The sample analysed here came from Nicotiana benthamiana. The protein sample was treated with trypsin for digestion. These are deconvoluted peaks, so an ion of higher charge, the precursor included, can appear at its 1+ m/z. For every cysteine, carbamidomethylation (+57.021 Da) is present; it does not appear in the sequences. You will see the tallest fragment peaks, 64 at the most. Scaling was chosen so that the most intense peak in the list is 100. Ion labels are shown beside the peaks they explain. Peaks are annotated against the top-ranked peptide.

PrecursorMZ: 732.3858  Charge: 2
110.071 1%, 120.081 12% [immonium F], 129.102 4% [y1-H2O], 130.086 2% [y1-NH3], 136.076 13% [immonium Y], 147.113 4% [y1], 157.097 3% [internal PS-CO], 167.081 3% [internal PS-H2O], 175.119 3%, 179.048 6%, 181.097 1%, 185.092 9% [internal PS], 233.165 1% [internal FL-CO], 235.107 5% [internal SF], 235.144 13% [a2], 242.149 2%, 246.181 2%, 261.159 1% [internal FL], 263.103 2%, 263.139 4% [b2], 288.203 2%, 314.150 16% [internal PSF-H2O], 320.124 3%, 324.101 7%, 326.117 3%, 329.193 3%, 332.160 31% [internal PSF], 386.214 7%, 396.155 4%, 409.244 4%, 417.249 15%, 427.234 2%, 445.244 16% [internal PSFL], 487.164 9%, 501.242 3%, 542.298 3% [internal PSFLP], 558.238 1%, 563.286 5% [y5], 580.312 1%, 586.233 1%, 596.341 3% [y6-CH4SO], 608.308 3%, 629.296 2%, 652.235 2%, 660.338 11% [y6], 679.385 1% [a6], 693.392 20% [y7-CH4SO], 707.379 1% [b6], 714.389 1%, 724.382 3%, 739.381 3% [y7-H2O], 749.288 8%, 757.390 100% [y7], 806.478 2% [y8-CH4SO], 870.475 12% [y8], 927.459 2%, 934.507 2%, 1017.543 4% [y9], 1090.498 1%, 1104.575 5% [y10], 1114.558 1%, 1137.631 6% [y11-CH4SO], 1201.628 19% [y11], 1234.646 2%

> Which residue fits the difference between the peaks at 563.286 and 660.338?
Taking the difference yields 97.052, in agreement with proline (P), residue mass 97.053.

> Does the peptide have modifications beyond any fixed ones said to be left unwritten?
Yes, the peptide bears oxidation on M10.

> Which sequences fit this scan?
{"YVPSFLPPPM(+15.99)ATK": "very high, 99%"}

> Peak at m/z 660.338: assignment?
At m/z 660.338 the ion is y6, which denotes the last 6 residues (PPMATK), charge 1+.

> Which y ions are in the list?
y1, y5, y6, y7, y8, y9, y10 and y11.

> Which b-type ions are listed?
b2 and b6.

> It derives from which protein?
U2 snRNP-associated SURP motif-containing protein-like isoform X1 (LOC104237734, A0A1U7XUS8, Nicotiana sylvestris), residues 83 to 95; number of other genes with the same peptide: 1.